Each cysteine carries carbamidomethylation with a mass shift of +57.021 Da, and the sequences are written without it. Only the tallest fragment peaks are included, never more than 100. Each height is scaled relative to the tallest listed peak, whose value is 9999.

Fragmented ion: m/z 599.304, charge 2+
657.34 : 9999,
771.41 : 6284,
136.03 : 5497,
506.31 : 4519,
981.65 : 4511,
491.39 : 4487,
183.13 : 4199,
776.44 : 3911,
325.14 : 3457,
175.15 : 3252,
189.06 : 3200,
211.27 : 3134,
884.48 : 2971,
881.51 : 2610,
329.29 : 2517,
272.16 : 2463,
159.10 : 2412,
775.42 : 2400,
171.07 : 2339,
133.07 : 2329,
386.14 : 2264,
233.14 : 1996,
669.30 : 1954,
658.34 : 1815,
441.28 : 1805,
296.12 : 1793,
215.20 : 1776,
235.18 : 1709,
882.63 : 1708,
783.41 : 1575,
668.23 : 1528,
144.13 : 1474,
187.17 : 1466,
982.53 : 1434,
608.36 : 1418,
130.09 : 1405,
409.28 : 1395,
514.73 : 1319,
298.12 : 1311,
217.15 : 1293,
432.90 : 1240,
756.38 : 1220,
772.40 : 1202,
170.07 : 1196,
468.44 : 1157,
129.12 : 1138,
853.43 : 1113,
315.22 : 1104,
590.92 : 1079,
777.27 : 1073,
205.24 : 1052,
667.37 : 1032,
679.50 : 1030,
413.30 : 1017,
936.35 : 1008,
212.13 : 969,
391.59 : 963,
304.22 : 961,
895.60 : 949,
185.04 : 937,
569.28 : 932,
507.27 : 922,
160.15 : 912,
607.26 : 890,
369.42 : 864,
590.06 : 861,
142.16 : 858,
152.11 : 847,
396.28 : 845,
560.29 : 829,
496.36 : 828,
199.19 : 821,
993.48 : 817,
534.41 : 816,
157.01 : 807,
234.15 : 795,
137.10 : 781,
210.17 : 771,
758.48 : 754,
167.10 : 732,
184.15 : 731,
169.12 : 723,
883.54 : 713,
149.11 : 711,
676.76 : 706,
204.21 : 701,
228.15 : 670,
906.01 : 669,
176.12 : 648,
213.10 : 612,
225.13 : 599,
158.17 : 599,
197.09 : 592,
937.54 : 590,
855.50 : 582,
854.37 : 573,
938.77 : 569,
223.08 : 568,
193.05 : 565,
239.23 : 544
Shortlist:
* DTPLNPFHTR	99%
Modified residues: none | Calculated mass: 1196.5938 Da | Source protein: Probable S-adenosylmethionine-dependent methyltransferase MSMEG_2350/MSMEI_2290 (MSMEG_2350, A0QUV5)
Ion assignments: 175.15: y1, 189.06: a2, 217.15: b2, 296.12: b3-H2O, 329.29: y5 2+, 409.28: b4-H2O, 413.30: y3, 491.39: y8 2+, 560.29: y4, 657.34: y5, 658.34: y5 isotope, 771.41: y6, 772.40: y6 isotope, 884.48: y7, 981.65: y8, 982.53: y8 isotope

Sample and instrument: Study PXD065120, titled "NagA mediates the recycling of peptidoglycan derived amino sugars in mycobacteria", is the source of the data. This sample is of Mycolicibacterium smegmatis origin. Sample details: material: whole cells; medium: Middlebrook 7H9; time: mid-exponential phase (OD600 0.8); genotype: nagA deletion mutant. enzyme=trypsin. The spectra were recorded on Orbitrap Fusion. Fragment m/z values are accurate only to about 0.5.